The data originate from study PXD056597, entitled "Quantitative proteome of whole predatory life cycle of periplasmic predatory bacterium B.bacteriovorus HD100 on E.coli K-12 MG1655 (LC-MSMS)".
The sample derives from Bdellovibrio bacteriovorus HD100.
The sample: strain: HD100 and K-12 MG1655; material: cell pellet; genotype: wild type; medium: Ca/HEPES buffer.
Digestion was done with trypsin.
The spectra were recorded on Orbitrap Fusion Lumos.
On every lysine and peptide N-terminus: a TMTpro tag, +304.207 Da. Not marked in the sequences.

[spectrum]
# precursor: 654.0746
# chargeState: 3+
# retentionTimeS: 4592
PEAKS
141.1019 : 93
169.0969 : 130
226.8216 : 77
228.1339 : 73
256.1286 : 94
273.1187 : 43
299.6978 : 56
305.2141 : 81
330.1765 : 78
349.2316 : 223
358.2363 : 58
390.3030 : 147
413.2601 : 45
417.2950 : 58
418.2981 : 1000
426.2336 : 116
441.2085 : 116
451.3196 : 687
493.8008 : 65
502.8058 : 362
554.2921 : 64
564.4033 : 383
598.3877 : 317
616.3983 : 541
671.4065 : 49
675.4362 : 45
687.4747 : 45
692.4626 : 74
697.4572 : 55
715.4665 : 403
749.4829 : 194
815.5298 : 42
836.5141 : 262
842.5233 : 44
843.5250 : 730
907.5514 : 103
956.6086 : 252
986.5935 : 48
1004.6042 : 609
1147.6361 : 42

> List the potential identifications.
IPTVQIPASGQLK
Probability: 0.99

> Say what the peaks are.
451.3196: y1
564.4033: y2
692.4626: y3
749.4829: y4
836.5141: y5
907.5514: y6
1004.6042: y7
502.8058: y7++
418.2981: b1
616.3983: b3
715.4665: b4
843.5250: b5
956.6086: b6
675.4362: y3-NH3
986.5935: y7-H2O
493.8008: y7-H2O++
598.3877: b3-H2O
697.4572: b4-H2O
390.3030: a1
687.4747: a4
815.5298: a5
141.1019: int PA-CO
169.0969: int PA
228.1339: int VQ
256.1286: int PAS
273.1187: int SGQ
426.2336: int PTVQ
441.2085: int PASGQ
554.2921: int PASGQL
305.2141: cleaved tag

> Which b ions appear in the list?
b1, b3, b4, b5 and b6.

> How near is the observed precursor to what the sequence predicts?
A theoretical m/z of 654.0744 puts the error at +0.3 ppm.

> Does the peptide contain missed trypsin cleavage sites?
Missed sites: 0.